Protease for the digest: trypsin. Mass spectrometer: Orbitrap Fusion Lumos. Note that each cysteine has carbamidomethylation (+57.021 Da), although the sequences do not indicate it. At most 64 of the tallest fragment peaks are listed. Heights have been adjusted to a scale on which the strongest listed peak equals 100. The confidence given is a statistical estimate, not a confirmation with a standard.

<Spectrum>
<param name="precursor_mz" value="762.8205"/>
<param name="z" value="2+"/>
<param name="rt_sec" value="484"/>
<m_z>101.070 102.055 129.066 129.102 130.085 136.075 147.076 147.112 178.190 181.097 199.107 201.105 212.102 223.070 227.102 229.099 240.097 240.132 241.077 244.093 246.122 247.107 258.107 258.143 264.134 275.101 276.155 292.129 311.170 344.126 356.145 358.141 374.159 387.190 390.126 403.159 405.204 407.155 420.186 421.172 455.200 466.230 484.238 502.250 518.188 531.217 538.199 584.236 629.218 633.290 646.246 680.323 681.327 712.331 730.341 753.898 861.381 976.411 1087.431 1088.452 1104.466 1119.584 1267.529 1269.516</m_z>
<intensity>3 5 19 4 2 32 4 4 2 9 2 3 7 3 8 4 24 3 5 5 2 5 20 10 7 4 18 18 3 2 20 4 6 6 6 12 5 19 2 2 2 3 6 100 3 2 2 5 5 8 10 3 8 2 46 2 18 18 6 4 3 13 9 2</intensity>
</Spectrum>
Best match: EQYQDMPMPEEK [secure, 99%]
Chemical formula: C64H97N15O24S2 | Calculated mass: 1523.6272 Da | Error: -0.5 ppm | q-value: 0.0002 | Order not shown by the fragments: E1-Q2, P9-E10
Explained peaks: 101.070 [immonium Q], 102.055 [a1], 129.102 [y1-H2O], 130.085 [y1-NH3], 136.075 [immonium Y], 147.112 [y1], 199.107 [internal-PE-CO], 201.105 [internal-MP-CO], 227.102 [internal-PE], 229.099 [internal-MP], 240.097 [b2-H2O], 244.093 [internal-QD], 258.107 [b2], 258.143 [y2-H2O], 264.134 [internal-QY-CO], 276.155 [y2], 292.129 [internal-QY], 344.126 [internal-DMP], 356.145 [internal-PEE], 358.141 [internal-MPE], 387.190 [y3-H2O], 403.159 [b3-H2O], 407.155 [internal-YQD], 420.186 [internal-QYQ], 421.172 [b3], 484.238 [y4-H2O], 502.250 [y4], 531.217 [b4-H2O], 538.199 [internal-YQDM], 584.236 [internal-PMPEE], 633.290 [y5], 646.246 [b5-H2O], 712.331 [y6-H2O], 730.341 [y6], 861.381 [y7], 976.411 [y8], 1087.431 [y9-NH3], 1104.466 [y9], 1267.529 [y10]